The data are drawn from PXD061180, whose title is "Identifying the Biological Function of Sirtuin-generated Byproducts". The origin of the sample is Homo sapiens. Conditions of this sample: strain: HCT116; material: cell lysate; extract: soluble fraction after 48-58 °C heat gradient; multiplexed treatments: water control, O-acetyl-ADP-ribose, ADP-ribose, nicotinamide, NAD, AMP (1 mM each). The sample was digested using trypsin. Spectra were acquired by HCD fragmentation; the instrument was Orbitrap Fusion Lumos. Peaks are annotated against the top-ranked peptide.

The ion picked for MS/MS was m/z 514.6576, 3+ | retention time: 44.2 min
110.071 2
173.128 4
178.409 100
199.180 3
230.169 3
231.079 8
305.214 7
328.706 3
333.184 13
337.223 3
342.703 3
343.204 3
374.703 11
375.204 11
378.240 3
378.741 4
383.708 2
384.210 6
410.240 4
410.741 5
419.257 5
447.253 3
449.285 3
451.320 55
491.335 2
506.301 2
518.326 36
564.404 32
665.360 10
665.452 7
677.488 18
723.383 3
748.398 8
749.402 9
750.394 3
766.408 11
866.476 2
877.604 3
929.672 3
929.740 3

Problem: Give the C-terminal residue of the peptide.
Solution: It is lysine (K).

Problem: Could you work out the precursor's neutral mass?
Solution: The expression (m/z − 1.00728) × 3 evaluates to 1540.951 Da.

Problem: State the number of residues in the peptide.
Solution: Number of residues: 9.

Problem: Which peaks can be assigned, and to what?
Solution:
y1 +K(tmtpro): 451.320
y2 +I: 564.404
y3 +L: 677.488
y5 +TV: 877.604
b2 +(tmtpro)-GG: 419.257
b3 +V: 518.326
b4 +M(ox): 665.360
b5 +T: 766.408
b5-H2O: 748.398
whole tag: 305.214

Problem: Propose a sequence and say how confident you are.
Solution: (tmtpro)-GGVM(ox)TVLIK(tmtpro), very strong

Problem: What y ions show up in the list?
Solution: y1, y2, y3 and y5.

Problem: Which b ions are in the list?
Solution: b2, b3, b4 and b5.